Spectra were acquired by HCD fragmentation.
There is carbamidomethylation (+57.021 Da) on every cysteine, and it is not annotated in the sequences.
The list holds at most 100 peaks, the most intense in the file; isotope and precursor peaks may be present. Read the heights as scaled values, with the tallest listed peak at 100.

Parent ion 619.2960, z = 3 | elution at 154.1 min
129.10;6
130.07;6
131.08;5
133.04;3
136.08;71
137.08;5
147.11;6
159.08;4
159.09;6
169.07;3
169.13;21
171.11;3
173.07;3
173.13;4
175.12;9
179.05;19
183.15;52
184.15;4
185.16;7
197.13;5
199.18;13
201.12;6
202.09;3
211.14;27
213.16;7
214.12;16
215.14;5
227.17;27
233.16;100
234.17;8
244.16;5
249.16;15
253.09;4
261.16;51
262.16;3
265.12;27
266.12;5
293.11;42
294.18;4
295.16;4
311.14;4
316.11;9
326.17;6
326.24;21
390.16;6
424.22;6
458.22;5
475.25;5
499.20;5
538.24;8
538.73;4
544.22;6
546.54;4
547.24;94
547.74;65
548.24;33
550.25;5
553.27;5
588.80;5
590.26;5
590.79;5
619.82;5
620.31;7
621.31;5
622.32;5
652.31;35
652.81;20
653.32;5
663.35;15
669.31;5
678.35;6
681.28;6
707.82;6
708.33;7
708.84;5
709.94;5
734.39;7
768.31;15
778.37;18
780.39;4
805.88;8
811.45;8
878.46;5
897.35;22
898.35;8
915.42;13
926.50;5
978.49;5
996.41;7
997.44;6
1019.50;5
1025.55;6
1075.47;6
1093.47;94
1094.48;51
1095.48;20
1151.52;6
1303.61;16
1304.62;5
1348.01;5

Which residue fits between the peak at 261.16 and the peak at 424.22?
Delta = 163.06; match: tyrosine (Y) (residue mass 163.06).

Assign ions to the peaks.
ion	m/z
y1 +C	179.05
y2 +H	316.11
y4 +LD	544.22
y5 +H	681.28
y6 +S	768.31
y7 +E	897.35
y8 +V	996.41
y9 +P	1093.47
y9++	547.24
y11 +PL	1303.61
y11++	652.31
b2 +FL	261.16
b3 +Y	424.22
b4 +E	553.27
y9-H2O	1075.47
y9-H2O++	538.24
y12-H2O++	707.82
a2	233.16
int PV-CO	169.13
int PL-CO	183.15
int PV	197.13
int PL	211.14
int DH	253.09
int YE-CO	265.12
int YE	293.11
int PVE	326.17
int YEP	390.16
int PVESHL	663.35
immonium C(cam)	133.04
immonium Y	136.08
immonium Y 13C	137.08
int PL-CO 13C	184.15
a2 13C	234.17
b2 13C	262.16
int YE-CO 13C	266.12
y9-H2O++ 13C	538.73
y9++ 13C	547.74
y9++ 13C2	548.24
y11++ 13C	652.81
y11++ 13C2	653.32
y7 13C	898.35
y9 13C	1094.48
y9 13C2	1095.48
y11 13C	1304.62

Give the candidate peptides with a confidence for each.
{"FLYEPLPVESHLDHC": "99%"}

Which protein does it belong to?
U5 small nuclear ribonucleoprotein 200 kDa helicase (SNRNP200, O75643), residues 1717 to 1731.

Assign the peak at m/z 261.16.
That peak, m/z 261.16, is b2: the first 2 residues (FL), charge 1+.